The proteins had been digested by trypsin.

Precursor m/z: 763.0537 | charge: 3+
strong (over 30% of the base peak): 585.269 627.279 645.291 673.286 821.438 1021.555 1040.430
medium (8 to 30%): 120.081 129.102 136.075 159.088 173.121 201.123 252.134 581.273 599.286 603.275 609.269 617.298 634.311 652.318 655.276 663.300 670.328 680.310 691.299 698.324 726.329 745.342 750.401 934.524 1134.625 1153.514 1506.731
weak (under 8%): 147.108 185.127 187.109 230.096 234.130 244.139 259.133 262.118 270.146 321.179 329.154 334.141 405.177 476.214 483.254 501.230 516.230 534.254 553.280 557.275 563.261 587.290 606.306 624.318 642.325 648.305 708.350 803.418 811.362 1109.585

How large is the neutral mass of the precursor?
2286.139 Da, found by subtracting 1.00728 from the m/z and multiplying the difference by 3.

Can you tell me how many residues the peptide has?
Residue count: 20.

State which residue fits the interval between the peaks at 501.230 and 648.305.
The step is 147.075; phenylalanine (F) has residue mass 147.068 and matches it.

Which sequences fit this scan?
* NKEEFYNDLISIANTTLSSK (0.99)

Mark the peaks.
120.081 Imm-F, 129.102 y1-H2O, 136.075 Imm-Y, 321.179 y3, 501.230 b4, 534.254 internal KEEF, 648.305 b5, 750.401 y7, 803.418 y8-H2O, 811.362 b6, 821.438 y8, 934.524 y9, 1021.555 y10, 1040.430 b8, 1134.625 y11, 1153.514 b9

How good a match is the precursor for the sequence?
Theory gives m/z 763.0533; the error is then +0.6 ppm.

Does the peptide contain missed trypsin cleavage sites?
1, located after K2.

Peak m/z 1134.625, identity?
The annotation at m/z 1134.625 is y11, which stands for the last 11 residues (ISIANTTLSSK), charge 1+.

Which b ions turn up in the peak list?
b4, b5, b6, b8 and b9.